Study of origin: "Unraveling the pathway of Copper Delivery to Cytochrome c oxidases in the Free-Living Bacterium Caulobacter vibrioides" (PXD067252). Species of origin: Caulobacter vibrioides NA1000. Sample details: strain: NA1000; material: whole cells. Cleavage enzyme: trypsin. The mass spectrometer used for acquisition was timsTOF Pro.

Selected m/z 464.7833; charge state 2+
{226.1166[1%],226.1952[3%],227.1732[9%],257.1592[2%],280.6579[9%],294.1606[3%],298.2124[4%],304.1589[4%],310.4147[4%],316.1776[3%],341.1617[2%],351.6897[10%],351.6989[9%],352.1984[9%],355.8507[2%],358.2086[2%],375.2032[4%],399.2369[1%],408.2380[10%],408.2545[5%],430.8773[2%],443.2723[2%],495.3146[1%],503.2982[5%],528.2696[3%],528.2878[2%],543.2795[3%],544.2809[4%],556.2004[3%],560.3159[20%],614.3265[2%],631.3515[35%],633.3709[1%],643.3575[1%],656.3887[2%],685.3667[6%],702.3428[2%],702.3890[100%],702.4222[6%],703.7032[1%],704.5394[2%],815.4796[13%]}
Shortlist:
#1 LLAAGKAER (99%)
Modified residues: none
Error: +2.0 ppm
Bonds covered: 7 of 8
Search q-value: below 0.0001
Protein's organism: Caulobacter vibrioides
Residues the ladder does not order: E8-R9
Peak annotations: b2 (227.1732); internal AGK (257.1592); y5^2 (280.6579); b3 (298.2124); y2 (304.1589); y6^2 (316.1776); y7^2 (351.6989); y3 (375.2032); y8-H2O^2 (399.2369); y8^2 (408.2380); b5-H2O (408.2545); y4 (503.2982); y5-NH3 (543.2795); y5 (560.3159); y6-NH3 (614.3265); y6 (631.3515); y7-NH3 (685.3667); y7 (702.3890); y8 (815.4796)